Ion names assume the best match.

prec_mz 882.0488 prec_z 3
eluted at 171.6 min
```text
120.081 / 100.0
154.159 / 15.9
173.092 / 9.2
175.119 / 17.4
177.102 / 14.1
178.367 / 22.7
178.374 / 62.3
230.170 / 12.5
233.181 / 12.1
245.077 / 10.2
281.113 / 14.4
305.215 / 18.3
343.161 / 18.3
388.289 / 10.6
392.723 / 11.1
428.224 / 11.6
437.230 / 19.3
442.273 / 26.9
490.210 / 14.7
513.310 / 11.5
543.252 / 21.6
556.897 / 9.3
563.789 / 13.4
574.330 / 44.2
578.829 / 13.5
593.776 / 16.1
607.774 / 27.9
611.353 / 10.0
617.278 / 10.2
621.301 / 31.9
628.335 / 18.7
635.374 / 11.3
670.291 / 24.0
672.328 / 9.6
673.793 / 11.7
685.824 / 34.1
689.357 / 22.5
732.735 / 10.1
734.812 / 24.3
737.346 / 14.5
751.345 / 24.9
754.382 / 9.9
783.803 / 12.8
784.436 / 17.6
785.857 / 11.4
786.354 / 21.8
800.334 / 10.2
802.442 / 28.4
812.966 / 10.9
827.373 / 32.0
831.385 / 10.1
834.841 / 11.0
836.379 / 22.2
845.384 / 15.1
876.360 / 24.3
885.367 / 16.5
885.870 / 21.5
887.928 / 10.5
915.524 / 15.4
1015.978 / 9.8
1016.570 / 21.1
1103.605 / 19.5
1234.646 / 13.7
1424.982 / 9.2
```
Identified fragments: 175.119 y1, 574.330 y5, 689.357 y6, 802.442 y7, 915.524 y8, 1016.570 y9, 1103.605 y10, 1234.646 y11, 442.273 b1, 513.310 b2, 628.335 b3, 672.328 y6-NH3, 784.436 y7-H2O, 392.723 y7-H2O++, 754.382 b5-H3PO4, 343.161 LDN internal, 120.081 immonium F, 305.215 whole tag
Best hit: (+304.21)-HADGS(+79.97)FS(+79.97)DEMSTILDNLATR (high)
Calculated mass: 2643.1250 Da
Intensity explained: 35%
Backbone bonds with an ion: 11 of 19
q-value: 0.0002
Source protein: Pro-glucagon (Gcg, P55095)
Neutral mass: 2643.125 Da
Order not fixed by the main ion series: G4-E9, N16-T19

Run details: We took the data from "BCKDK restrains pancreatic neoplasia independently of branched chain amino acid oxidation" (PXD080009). organism=Mus musculus. Conditions of this sample: material: pancreas tissue; extract: phosphopeptide enrichment (Fe-NTA). Enzymatic digestion was performed using trypsin. Fragmentation by HCD; spectra measured on Orbitrap Fusion Lumos.